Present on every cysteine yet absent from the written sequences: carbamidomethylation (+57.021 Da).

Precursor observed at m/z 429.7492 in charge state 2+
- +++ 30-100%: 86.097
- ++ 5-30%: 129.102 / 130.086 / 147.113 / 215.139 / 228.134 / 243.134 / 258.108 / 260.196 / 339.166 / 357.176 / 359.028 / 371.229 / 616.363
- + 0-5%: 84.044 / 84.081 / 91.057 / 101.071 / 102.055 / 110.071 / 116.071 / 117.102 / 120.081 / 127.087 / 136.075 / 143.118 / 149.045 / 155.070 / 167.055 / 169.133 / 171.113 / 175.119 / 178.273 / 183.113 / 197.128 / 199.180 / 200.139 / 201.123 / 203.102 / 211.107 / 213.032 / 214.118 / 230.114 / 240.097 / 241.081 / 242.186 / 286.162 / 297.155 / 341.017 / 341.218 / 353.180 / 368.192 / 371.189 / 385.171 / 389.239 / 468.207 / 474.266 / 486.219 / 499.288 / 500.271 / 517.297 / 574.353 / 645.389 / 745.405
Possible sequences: {"IEVQEIK": 0.99}
Modified residues: none; Theoretical neutral mass: 857.4858 Da; Bonds covered: 6 of 6; Protein match: Peptidyl-glycine alpha-amidating monooxygenase (PAM, P19021); Protein positions: 822-828; Observed mass: 857.484 Da; Order not fixed by the main ion series: none
Annotation: imm. E-H2O = 84.04, imm. K-NH3 = 84.08, imm. L/I = 86.10, imm. Q = 101.07, imm. E = 102.06, y1-H2O = 129.10, y1-NH3 = 130.09, y1 = 147.11, internal VQ-CO = 200.14, a2 = 215.14, internal VQ = 228.13, internal QE-CO = 230.11, internal QE-H2O = 240.10, y2-H2O = 242.19, b2 = 243.13, internal QE = 258.11, y2 = 260.20, internal EVQ-H2O = 339.17, internal EVQ = 357.18, y3-H2O = 371.23, y3 = 389.24, internal EVQE = 486.22, y4-H2O = 499.29, y4-NH3 = 500.27, y4 = 517.30, y5 = 616.36, y6 = 745.41

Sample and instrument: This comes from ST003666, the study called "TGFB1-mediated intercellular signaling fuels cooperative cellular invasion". The analysed material came from Homo sapiens. Conditions of this sample: material: conditioned medium; strain: follower subpopulation. The enzyme used for digestion was trypsin. MS instrument: Thermo Orbitrap Fusion Lumos Tribrid | fragmentation: HCD.